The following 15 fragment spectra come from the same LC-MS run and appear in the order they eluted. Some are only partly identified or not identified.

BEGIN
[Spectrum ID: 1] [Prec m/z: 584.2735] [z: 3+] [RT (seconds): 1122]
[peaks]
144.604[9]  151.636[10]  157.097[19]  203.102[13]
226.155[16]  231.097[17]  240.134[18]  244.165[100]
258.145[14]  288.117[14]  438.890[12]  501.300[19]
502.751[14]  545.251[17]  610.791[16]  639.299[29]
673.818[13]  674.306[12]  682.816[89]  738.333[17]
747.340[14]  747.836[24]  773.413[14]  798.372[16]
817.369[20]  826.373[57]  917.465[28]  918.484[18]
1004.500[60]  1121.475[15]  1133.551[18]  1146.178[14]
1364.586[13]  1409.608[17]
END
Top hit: VGTESGSESGSSNAKEPK
Confidence: near certain
Modified residues: none
Molecular formula: C69H115N21O32
Protein match: Small ribosomal subunit protein bS1m (MRPS28, Q9Y2Q9)
Residues: 29-46
Organism: Homo sapiens
Observed mass: 1749.799 Da
Matched peaks:
157.097 b2
203.102 int. TE-28
226.155 y2-18
231.097 int. TE
240.134 b3-18
244.165 y2
258.145 b3
288.117 int. GTE
501.300 y4
502.751 y10^2+
610.791 y12^2+
639.299 y13^2+
673.818 y14-18^2+
674.306 y14-17^2+
682.816 y14^2+
738.333 y15-18^2+
747.340 y15^2+
747.836 y15^2+ 13C
773.413 y7
817.369 y17-18^2+
826.373 y17^2+
917.465 y9
1004.500 y10
1133.551 y11

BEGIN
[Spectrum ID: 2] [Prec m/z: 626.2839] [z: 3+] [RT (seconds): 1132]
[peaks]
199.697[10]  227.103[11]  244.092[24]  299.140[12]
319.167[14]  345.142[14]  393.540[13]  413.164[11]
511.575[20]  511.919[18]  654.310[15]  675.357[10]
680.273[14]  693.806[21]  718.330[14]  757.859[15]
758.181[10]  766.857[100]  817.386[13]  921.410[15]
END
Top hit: GDATPEGEKATEKEN[Deamidated]GDK
Confidence: likely
Observed mass: 1875.830 Da
Matched peaks:
227.103 int. PE
244.092 b3
319.167 y3
345.142 b4
413.164 int. PEGE
718.330 y13^2+
757.859 y14-18^2+
766.857 y14^2+
817.386 y15^2+
921.410 y8

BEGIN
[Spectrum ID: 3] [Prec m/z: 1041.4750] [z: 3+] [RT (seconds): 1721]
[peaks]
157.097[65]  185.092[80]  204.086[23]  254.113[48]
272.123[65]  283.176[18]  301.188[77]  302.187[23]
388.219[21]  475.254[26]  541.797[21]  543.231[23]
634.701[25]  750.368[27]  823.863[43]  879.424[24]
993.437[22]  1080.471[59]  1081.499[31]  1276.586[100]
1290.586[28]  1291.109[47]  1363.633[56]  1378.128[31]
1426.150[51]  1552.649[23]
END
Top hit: SPSPSSPAAVN[Deamidated]HHSSSDISPVSNESTSSSPGK
Confidence: likely
Observed mass: 3121.403 Da
Matched peaks:
157.097 a2
185.092 b2
254.113 b3-18
272.123 b3
283.176 y3-18
301.188 y3
388.219 y4
475.254 y5
543.231 b6
750.368 y8
823.863 b17^2+
993.437 y10
1080.471 y11
1276.586 y13
1290.586 y26^2+
1363.633 y14
1426.150 y29^2+

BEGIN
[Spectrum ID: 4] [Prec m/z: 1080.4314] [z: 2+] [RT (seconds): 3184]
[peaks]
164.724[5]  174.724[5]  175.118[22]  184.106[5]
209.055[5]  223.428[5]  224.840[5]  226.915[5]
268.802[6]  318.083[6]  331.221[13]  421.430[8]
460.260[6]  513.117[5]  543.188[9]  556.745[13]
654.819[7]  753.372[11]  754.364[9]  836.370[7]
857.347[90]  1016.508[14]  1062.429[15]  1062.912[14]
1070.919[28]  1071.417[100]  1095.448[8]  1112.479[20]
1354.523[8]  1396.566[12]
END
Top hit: QMADGGWGEDFESC[Carbamidomethyl]EERR as its M+1 isotope
Confidence: very likely
Modified residues: carbamidomethylation on C14
Molecular formula: C87H127N27O34S2
Protein match: Lanosterol synthase (LSS, P48449)
Residues: 623-640
Organism: Homo sapiens
Observed mass: 2158.848 Da (M+1 peak)
Matched peaks:
175.118 y1
331.221 y2
460.260 y3
543.188 b6-17
836.370 y6
857.347 y14^2+
1070.919 precursor-18^2+
1071.417 precursor-17^2+
1095.448 y8-17
1112.479 y8

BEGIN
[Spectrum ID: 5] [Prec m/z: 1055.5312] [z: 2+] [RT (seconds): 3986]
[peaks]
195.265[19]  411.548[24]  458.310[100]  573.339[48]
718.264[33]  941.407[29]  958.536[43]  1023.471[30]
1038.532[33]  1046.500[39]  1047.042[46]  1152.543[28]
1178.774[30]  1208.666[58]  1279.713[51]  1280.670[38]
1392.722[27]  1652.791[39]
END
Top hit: EQMEAEIAHLKQEN[Deamidated]GILR
Confidence: very likely
Modified residues: deamidation on N14
Molecular formula: C89H148N26O31S
Protein match: Kinectin (KTN1, Q86UP2)
Residues: 413-430
Organism: Homo sapiens
Observed mass: 2109.048 Da
Matched peaks:
458.310 y4
573.339 y5
718.264 b6
958.536 y8
1152.543 b10
1208.666 y10
1279.713 y11
1652.791 b14

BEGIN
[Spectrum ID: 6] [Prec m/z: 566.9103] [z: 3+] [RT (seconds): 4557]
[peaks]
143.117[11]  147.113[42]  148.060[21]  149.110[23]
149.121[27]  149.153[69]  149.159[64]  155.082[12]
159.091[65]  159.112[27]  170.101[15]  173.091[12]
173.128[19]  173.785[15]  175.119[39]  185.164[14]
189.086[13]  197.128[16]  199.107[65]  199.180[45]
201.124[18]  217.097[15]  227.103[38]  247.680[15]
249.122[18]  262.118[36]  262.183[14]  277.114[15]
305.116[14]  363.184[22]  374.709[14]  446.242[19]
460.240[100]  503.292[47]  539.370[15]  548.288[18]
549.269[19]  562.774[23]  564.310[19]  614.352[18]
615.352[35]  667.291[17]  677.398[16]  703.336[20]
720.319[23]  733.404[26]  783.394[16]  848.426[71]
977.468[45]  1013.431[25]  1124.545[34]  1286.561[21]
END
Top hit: PEWC[Carbamidomethyl]LDDWHPSEK
Confidence: near certain
Modified residues: carbamidomethylation on C4
Molecular formula: C76H103N19O24S
Protein match: NADH dehydrogenase [ubiquinone] 1 beta subcomplex subunit 9 (NDUFB9, Q9Y6M9)
Residues: 100-112
Organism: Homo sapiens
Observed mass: 1697.709 Da
Matched peaks:
147.113 y1
159.091 imm(W)
173.091 y3-18^2+
199.107 a2
227.103 b2
363.184 y3
460.240 y4
783.394 y6
1013.431 y8
1286.561 y10

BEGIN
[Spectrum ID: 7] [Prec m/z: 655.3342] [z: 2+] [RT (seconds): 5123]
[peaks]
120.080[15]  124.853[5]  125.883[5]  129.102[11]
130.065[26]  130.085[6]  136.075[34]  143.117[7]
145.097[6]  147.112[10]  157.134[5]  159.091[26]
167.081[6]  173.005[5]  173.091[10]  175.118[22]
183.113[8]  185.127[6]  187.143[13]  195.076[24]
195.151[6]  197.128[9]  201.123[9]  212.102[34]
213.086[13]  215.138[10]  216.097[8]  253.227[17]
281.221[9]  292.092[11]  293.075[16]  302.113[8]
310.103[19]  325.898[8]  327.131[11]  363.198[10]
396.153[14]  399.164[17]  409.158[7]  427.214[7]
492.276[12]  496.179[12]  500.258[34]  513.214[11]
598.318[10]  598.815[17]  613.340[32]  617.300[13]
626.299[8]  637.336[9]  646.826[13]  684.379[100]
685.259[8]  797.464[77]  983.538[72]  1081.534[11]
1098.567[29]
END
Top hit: NPDWIALHTSR
Confidence: near certain
Modified residues: none
Molecular formula: C58H88N18O17
Protein match: Dolichyl pyrophosphate Man9GlcNAc2 alpha-1,3-glucosyltransferase (ALG6, Q9Y672)
Residues: 91-101
Organism: Homo sapiens
Observed mass: 1308.654 Da
Matched peaks:
157.134 int. IA-28
159.091 imm(W)
175.118 y1
185.127 int. IA
195.076 b2-17
212.102 b2
213.086 int. PD
302.113 int. DW
310.103 b3-17
327.131 b3
363.198 y3
399.164 int. PDW
492.276 y8^2+
496.179 b4-17
500.258 y4
513.214 b4
598.318 y10^2+
613.340 y5
626.299 b5
646.826 precursor-17^2+
684.379 y6
797.464 y7
983.538 y8
1081.534 y9-17
1098.567 y9

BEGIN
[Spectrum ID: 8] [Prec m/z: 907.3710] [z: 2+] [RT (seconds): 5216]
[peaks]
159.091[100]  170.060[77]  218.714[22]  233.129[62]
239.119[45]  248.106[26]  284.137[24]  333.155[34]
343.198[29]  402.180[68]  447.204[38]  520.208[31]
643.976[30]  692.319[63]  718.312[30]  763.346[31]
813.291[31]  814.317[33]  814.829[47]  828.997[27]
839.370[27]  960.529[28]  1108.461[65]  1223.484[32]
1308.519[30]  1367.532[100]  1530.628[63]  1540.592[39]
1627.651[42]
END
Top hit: WPYGSDGC[Carbamidomethyl]QAHGFQGF
Confidence: very likely
Modified residues: carbamidomethylation on C8
Molecular formula: C82H104N22O24S
Protein match: RPE-retinal G protein-coupled receptor (RGR, P47804)
Residues: 81-96
Organism: Homo sapiens
Observed mass: 1812.727 Da
Matched peaks:
159.091 imm(W)
284.137 b2
333.155 y3-18
447.204 b3
692.319 y6
763.346 y7
814.317 y15^2+
1108.461 y10
1223.484 y11
1367.532 y13
1530.628 y14
1627.651 y15

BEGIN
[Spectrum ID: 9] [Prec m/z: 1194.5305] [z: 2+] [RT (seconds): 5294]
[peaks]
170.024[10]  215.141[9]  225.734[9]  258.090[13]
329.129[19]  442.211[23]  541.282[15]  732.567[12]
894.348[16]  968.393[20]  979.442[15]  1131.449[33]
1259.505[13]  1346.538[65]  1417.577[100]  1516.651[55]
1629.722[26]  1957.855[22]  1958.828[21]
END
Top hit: LTESPC[Carbamidomethyl]ALVASQYGW[Dioxidation]SGNMER
Confidence: long shot
Not ruled out: LTESPC[Carbamidomethyl]ALVASQYGWSGNM[Dioxidation]ER (long shot)
Observed mass: 2387.046 Da
Matched peaks (best match):
215.141 b2
258.090 int. PC[Carbamidomethyl]
329.129 int. PC[Carbamidomethyl]A
442.211 int. PC[Carbamidomethyl]AL
541.282 int. PC[Carbamidomethyl]ALV
894.348 y7-17
968.393 y8
979.442 y17^2+
1131.449 y9
1259.505 y10
1346.538 y11
1417.577 y12
1516.651 y13
1629.722 y14
1957.855 y17

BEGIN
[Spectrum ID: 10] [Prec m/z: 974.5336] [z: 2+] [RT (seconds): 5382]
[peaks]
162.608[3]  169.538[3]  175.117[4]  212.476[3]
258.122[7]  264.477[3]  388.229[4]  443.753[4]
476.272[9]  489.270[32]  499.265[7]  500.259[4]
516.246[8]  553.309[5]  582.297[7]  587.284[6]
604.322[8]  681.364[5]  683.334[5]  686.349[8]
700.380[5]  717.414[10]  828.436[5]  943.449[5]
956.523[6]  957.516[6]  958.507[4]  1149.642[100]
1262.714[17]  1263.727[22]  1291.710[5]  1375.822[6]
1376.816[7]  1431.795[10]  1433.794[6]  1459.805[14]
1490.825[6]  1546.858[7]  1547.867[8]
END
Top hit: VSSQGNLIPARPAPAPPLY
Confidence: very likely
Modified residues: none
Molecular formula: C89H142N24O25
Protein match: Disintegrin and metalloproteinase domain-containing protein 9 (ADAM9, Q13443)
Residues: 797-815
Organism: Homo sapiens
Observed mass: 1947.053 Da
Matched peaks:
489.270 y4
553.309 b11-18^2+
686.349 b7
1149.642 y11
1262.714 y12
1263.727 y12 13C
1291.710 b13
1375.822 y13
1376.816 y13 13C
1459.805 b15
1546.858 y15
1547.867 y15 13C

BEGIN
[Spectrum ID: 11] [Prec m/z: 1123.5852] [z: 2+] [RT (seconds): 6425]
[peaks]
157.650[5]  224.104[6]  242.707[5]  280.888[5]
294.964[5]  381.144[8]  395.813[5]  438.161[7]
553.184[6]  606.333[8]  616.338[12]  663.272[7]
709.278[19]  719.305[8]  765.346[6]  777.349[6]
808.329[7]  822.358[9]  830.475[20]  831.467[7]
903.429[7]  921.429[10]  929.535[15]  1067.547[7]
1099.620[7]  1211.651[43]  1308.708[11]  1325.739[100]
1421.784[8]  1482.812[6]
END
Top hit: VLN[Ammonia-loss]GPEGDGVPEAVVTLNNQIK
Confidence: long shot
Observed mass: 2245.156 Da
Matched peaks:
606.333 y11-17^2+
616.338 y5
765.346 b8
822.358 b9
830.475 y7
903.429 b10-18
921.429 b10
929.535 y8
1211.651 y11-17
1308.708 y12-17
1325.739 y12

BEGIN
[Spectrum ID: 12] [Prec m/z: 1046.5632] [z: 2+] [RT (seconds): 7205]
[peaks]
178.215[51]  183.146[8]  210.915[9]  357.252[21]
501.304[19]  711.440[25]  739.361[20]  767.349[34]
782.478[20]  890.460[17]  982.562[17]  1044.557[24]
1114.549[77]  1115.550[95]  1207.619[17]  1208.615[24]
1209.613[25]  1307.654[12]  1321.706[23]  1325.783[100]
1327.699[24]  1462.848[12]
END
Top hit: TAN[Deamidated]GVWHPFVTVAPLGSPLK
Confidence: very likely
Modified residues: deamidation on N3
Molecular formula: C99H150N24O26
Protein match: von Willebrand factor A domain-containing protein 8 (VWA8, A3KMH1)
Residues: 1160-1179
Organism: Homo sapiens
Observed mass: 2091.112 Da
Matched peaks:
357.252 y3
501.304 y5
711.440 y7
767.349 b7
782.478 y8
1325.783 y13
1462.848 y14

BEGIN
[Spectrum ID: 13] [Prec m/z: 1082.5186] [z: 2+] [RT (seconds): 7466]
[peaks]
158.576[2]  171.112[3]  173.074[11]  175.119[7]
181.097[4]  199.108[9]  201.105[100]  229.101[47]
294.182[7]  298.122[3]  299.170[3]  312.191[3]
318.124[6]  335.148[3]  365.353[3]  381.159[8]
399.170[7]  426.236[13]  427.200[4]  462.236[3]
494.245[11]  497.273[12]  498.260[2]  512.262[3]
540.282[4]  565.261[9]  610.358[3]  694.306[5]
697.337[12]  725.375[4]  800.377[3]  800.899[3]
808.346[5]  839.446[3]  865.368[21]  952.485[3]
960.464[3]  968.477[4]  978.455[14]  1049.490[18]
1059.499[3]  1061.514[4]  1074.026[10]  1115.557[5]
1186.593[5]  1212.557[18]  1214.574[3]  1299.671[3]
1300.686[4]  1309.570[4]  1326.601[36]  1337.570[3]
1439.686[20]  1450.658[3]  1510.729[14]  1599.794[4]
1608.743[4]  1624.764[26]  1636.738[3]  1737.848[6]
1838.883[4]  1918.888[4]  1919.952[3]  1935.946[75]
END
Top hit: unknown
Observed mass: 2163.023 Da

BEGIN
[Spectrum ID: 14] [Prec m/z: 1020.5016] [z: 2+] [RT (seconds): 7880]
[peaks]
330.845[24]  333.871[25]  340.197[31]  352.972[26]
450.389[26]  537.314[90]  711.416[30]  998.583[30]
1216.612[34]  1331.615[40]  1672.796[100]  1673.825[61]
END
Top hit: PAAGAPLMDFGNDFVPPAPR
Confidence: toss-up
Observed mass: 2038.989 Da
Matched peaks:
537.314 y5
1216.612 y11
1331.615 y12
1672.796 y15

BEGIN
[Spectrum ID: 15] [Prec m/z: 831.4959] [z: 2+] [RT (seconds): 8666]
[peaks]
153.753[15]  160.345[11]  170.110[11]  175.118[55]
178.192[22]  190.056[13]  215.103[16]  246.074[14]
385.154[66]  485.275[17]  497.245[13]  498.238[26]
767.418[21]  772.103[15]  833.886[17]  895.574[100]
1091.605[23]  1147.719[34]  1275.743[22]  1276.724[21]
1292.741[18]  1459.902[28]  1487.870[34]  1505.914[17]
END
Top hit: C[Carbamidomethyl]LQ[Ammonia-loss]LLRPGGILAVLR
Confidence: toss-up
Observed mass: 1660.977 Da
Matched peaks:
175.118 y1
385.154 b3
498.238 b4
767.418 b6
895.574 y9
1091.605 b10
1147.719 y11-17
1275.743 b12
1487.870 b14

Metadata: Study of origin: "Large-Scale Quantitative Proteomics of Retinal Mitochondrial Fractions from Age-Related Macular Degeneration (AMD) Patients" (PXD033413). Sample source (organism): Homo sapiens. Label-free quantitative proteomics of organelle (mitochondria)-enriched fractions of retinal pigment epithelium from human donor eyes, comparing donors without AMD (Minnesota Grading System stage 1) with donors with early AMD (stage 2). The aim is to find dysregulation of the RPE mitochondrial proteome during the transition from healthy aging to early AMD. RPE pellets freeze/thawed, differential centrifugation to organelle-enriched fraction; surfactant cocktail extraction, precipitation, on-pellet tryptic digestion; nano-LC (65 cm C18, 180 min) Orbitrap Fusion Lumos DDA, HCD, 240k MS1 (IonStar label-free). Sample details: material: retinal pigment epithelium, organelle-enriched fraction; clinical group: early AMD (Minnesota Grading System stage 2). Proteolysis: trypsin. Acquisition instrument: Orbitrap Fusion Lumos.